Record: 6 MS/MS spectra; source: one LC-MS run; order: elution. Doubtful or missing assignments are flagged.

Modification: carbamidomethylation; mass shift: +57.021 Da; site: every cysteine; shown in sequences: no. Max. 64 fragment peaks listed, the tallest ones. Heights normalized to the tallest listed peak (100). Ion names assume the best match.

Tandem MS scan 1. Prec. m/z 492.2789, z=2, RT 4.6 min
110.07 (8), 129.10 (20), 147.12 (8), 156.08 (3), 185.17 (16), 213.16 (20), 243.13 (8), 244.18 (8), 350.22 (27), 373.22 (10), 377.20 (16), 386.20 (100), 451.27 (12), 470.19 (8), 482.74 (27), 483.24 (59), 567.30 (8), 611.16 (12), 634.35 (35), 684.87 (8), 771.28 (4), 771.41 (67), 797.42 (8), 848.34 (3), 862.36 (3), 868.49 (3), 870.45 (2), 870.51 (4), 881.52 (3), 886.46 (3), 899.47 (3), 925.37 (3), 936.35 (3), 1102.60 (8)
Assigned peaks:
m/z 386.20: y7++
m/z 771.41: y7
m/z 634.35: y6
m/z 350.22: b3
m/z 213.16: b2
m/z 185.17: a2
m/z 377.20: y7-H2O++
m/z 451.27: b4
m/z 110.07: immonium H
m/z 870.45: y8
Call: IVHTVASEK (prob. 95%)
Molecular formula: C43H74N12O14
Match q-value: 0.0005

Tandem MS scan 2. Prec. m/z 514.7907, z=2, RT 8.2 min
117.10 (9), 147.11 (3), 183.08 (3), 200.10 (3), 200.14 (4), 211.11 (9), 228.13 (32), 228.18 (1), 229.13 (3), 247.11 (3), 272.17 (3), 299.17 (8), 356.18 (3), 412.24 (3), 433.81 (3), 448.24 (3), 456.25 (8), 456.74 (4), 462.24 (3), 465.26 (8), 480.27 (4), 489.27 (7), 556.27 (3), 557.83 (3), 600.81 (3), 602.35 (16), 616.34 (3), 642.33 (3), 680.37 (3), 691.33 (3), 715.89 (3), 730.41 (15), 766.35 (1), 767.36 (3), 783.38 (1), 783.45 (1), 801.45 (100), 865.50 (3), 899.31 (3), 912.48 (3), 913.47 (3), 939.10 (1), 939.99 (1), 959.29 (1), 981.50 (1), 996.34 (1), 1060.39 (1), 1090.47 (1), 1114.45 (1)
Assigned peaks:
m/z 801.45: y7
m/z 228.13: b2
m/z 602.35: y5
m/z 730.41: y6
m/z 211.11: b2-NH3
m/z 456.25: y8-H2O++
m/z 465.26: y8++
m/z 299.17: b3
m/z 489.27: y4
m/z 200.14: a2
m/z 456.74: y8-NH3++
m/z 147.11: y1
m/z 912.48: y8-NH3
m/z 783.38: b7
Call: VQAQIDQVK (prob. 99%)
Molecular formula: C44H77N13O15
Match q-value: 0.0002

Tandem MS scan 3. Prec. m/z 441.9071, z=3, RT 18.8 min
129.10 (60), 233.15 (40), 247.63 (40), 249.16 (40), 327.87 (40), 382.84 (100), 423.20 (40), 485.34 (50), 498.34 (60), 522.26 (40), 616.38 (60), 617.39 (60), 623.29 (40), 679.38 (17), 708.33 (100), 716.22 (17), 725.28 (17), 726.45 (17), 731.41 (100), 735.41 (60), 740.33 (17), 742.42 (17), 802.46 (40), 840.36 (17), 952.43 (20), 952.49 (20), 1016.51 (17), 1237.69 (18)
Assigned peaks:
m/z 708.33: b7
m/z 731.41: y6
m/z 129.10: y1-H2O
m/z 616.38: y5
m/z 485.34: y4
m/z 423.20: b4
m/z 522.26: b5
m/z 802.46: y7
Call: GHLDVADMLKPK (prob. 90%)
Molecular formula: C58H98N16O17S
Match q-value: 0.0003

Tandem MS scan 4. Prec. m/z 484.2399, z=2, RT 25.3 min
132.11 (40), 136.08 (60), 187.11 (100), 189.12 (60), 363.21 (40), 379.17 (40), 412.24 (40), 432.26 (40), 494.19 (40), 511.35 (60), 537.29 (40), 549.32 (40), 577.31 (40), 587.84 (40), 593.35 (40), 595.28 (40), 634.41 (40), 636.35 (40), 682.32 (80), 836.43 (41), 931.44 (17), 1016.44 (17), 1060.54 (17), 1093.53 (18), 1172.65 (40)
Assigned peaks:
m/z 187.11: b2
m/z 682.32: y7
m/z 189.12: y2
m/z 577.31: b6
Call: SVVSGFSDGI (prob. 90%)
Molecular formula: C42H66N10O16
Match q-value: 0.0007

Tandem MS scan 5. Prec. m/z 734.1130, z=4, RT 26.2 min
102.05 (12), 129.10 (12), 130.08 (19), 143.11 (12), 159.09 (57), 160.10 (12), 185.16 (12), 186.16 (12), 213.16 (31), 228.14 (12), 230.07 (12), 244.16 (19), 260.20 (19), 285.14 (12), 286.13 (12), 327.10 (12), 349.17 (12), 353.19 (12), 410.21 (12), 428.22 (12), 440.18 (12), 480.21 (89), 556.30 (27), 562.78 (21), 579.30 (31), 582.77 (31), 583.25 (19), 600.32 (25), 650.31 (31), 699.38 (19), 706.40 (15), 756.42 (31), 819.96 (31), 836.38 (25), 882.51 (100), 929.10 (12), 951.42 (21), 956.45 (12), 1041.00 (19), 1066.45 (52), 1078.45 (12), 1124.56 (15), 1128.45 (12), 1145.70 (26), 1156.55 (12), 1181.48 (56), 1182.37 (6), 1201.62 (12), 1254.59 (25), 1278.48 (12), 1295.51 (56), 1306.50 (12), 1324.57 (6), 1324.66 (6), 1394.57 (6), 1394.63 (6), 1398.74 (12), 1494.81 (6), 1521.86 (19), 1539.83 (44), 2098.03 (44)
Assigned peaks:
m/z 882.51: b9
m/z 480.21: y4
m/z 159.09: immonium W
m/z 1181.48: y10
m/z 1295.51: y11
m/z 1066.45: y9
m/z 1539.83: b15
m/z 2098.03: b20
m/z 650.31: y6
m/z 819.96: b16++
m/z 556.30: b5
m/z 836.38: y23+++
m/z 951.42: y8
m/z 130.08: y1-NH3
m/z 1041.00: b20-NH3++
m/z 1521.86: b15-H2O
m/z 102.05: immonium E
m/z 129.10: y1-H2O
m/z 1278.48: y11-NH3
m/z 1394.63: y26-NH3++
m/z 1394.57: y12
Call: KINAEAAALKAESIEVNDDDWAVDMSK (prob. 90%)
Molecular formula: C125H201N33O46S
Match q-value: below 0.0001

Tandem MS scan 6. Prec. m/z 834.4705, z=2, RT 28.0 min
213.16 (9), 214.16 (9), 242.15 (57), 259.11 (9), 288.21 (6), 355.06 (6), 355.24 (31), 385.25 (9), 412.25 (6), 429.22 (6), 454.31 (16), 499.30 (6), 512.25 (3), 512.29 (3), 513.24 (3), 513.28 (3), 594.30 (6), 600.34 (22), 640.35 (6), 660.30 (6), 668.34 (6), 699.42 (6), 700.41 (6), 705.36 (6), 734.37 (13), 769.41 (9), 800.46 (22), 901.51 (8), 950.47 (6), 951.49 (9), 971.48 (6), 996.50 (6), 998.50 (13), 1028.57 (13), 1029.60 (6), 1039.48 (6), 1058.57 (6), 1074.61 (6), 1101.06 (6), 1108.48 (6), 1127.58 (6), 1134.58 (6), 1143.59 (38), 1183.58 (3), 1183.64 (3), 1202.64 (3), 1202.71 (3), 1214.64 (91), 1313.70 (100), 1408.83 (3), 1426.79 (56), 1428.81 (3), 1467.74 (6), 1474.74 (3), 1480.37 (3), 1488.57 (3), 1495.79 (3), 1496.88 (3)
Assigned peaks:
m/z 1313.70: y13
m/z 242.15: b2
m/z 1426.79: y14
m/z 355.24: b3
m/z 800.46: y8
m/z 214.16: a2
Call: QLISLQANTEGLGVPK (prob. 60%); another sequence or form (prob. 40%)

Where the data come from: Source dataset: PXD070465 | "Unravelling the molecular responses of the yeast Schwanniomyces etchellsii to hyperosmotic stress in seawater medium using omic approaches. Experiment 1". The sample: organism: Schwanniomyces etchellsii; strain: CECT 11406; material: yeast cells. Proteolytic enzyme: trypsin. Instrument used: TripleTOF 6600+.